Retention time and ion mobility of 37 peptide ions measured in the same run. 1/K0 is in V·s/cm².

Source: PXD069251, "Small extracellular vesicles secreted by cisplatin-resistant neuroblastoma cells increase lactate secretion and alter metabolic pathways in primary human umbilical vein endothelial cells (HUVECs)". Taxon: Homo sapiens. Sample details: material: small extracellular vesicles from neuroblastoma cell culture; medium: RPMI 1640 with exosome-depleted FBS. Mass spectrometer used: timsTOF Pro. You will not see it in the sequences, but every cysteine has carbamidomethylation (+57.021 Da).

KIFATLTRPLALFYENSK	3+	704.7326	42.6	0.914
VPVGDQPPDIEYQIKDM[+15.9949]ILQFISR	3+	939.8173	58.0	0.996
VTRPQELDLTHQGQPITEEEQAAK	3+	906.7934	24.1	1.003
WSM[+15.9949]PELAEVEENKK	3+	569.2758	24.9	0.866
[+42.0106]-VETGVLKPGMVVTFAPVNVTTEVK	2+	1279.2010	46.2	1.348
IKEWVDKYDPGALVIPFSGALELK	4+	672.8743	50.7	0.966
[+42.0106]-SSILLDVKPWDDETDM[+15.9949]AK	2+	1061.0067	43.6	1.197
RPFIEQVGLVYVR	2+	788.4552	37.6	1.070
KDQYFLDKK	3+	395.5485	11.2	0.699
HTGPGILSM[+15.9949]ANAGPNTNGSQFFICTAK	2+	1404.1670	35.3	1.353
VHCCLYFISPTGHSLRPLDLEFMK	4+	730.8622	43.6	0.962
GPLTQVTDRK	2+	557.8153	12.7	0.890
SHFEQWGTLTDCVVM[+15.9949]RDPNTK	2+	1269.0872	30.0	1.345
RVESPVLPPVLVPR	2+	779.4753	36.8	1.046
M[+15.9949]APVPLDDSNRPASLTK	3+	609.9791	21.8	0.821
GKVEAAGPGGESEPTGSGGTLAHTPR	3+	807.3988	14.5	1.070
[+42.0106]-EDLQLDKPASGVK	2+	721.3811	23.0	1.015
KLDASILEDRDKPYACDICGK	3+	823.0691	26.8	0.988
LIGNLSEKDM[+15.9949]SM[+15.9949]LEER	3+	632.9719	22.3	0.904
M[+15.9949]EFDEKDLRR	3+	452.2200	12.9	0.744
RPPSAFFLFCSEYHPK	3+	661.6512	32.6	0.886
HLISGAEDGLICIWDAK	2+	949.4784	43.0	1.152
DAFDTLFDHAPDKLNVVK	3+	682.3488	41.6	0.933
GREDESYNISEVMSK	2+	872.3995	25.1	1.084
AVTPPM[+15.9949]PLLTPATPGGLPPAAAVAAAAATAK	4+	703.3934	50.2	0.971
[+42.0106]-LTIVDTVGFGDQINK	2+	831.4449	46.4	1.078
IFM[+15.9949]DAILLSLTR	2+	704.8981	50.2	0.993
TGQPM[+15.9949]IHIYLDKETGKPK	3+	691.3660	18.9	0.938
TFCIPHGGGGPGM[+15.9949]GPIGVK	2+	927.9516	27.4	1.114
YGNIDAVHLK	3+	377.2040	19.8	0.741
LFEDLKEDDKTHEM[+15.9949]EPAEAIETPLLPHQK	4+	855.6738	33.1	1.087
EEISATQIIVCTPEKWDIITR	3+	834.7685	46.0	0.960
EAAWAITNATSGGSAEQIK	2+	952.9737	30.5	1.144
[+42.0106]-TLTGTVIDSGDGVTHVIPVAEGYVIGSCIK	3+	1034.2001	51.7	1.266
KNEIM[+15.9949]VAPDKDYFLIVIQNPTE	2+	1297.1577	46.5	1.321
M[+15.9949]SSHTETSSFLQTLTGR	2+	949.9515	33.3	1.130
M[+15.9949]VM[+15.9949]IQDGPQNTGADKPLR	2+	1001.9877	18.0	1.141